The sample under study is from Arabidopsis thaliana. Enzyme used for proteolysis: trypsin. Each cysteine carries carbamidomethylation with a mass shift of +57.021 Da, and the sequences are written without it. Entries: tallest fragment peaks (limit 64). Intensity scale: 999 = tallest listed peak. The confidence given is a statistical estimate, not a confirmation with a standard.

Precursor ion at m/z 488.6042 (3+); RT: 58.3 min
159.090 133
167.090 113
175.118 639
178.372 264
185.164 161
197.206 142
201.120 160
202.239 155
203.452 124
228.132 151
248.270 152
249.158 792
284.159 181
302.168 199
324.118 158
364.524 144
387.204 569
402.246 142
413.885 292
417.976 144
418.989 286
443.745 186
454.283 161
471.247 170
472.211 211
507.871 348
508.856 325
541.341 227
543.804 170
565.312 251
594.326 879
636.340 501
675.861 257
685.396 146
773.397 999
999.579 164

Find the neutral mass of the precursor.
That works out to 1462.791 Da: (m/z − 1.00728) × 3.

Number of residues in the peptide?
Number of residues: 13.

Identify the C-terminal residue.
Residue: arginine (R).

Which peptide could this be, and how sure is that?
IYTSLIHAYAVGR
Chance of being right: 0.99

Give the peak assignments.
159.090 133 ?
167.090 113 ?
175.118 639 y1
178.372 264 ?
185.164 161 ?
197.206 142 ?
201.120 160 ?
202.239 155 ?
203.452 124 ?
228.132 151 int(AVG)
248.270 152 ?
249.158 792 a2
284.159 181 int(TSL-H2O)
302.168 199 int(TSL)
324.118 158 ?
364.524 144 ?
387.204 569 y7²⁺
402.246 142 y4
413.885 292 ?
417.976 144 ?
418.989 286 ?
443.745 186 y8²⁺
454.283 161 ?
471.247 170 ?
472.211 211 ?
507.871 348 ?
508.856 325 ?
541.341 227 ?
543.804 170 y10²⁺
565.312 251 y5
594.326 879 y11²⁺
636.340 501 y6
675.861 257 y12²⁺
685.396 146 ?
773.397 999 y7
999.579 164 y9

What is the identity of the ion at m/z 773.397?
The ion y7 gives the peak at m/z 773.397; it corresponds to the last 7 residues (HAYAVGR), charge 1+.

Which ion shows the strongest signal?
m/z 773.397 corresponds to y7, i.e. the last 7 residues (HAYAVGR), charge 1+.

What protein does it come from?
Pentatricopeptide repeat-containing protein At5g04810, chloroplastic (PPR4, Q0WMY5), residues 346 to 358 (shared; other genes: 1).

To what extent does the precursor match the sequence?
The expected m/z is 488.6050, making the error -1.7 ppm.